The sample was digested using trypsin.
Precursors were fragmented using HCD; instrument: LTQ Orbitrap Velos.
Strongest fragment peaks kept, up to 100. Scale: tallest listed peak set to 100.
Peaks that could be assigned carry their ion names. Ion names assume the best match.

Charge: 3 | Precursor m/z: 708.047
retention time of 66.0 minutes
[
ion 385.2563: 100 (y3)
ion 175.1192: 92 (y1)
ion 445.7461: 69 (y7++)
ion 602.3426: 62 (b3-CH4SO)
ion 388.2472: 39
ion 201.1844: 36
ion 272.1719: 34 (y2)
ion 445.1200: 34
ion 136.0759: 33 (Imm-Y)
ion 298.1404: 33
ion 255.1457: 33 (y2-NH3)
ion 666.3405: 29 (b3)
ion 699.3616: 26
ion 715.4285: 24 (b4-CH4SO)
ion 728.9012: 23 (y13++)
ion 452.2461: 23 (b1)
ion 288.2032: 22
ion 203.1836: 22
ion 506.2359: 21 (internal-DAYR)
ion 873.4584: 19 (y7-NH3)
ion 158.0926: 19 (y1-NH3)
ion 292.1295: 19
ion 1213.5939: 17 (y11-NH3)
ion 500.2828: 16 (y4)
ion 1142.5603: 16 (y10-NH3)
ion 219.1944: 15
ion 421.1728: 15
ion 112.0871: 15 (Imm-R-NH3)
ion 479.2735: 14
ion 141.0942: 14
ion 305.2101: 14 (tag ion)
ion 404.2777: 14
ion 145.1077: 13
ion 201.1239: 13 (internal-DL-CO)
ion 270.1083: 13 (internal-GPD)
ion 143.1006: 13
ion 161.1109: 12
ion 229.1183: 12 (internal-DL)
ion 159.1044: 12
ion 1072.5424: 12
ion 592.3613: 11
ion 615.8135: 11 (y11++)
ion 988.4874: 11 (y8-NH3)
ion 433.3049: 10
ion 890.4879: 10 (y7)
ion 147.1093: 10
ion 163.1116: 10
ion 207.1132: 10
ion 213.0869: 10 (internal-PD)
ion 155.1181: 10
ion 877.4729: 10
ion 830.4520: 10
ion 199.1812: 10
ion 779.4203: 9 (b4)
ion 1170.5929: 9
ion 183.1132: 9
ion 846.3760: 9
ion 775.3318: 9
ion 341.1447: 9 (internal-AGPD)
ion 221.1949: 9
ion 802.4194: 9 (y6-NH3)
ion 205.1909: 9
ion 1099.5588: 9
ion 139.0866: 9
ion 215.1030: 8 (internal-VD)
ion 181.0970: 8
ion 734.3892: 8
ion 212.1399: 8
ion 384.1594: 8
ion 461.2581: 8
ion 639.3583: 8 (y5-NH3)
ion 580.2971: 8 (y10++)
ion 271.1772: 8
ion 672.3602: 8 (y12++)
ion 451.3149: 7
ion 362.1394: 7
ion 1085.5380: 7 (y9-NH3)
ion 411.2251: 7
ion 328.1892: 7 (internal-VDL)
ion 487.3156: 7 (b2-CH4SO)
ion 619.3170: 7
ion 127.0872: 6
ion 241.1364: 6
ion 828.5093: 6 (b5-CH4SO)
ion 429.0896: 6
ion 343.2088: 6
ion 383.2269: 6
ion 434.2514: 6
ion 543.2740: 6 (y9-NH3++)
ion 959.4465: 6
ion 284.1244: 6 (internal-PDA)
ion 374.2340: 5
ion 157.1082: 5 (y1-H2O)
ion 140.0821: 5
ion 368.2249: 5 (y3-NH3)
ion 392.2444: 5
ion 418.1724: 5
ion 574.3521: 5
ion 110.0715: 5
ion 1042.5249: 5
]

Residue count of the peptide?
The peptide has 16 residues.

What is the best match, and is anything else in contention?
[iTRAQ8plex]-M[Oxidation]VDLLAGPDAYRDLPR [almost certain, 99%]

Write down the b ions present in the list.
b1, b3 and b4.

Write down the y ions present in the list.
y1, y2, y3, y4, y7, y10, y11, y12 and y13.

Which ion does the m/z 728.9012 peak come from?
For m/z 728.9012, the assignment is y13++: the last 13 residues (LLAGPDAYRDLPR), charge 2+.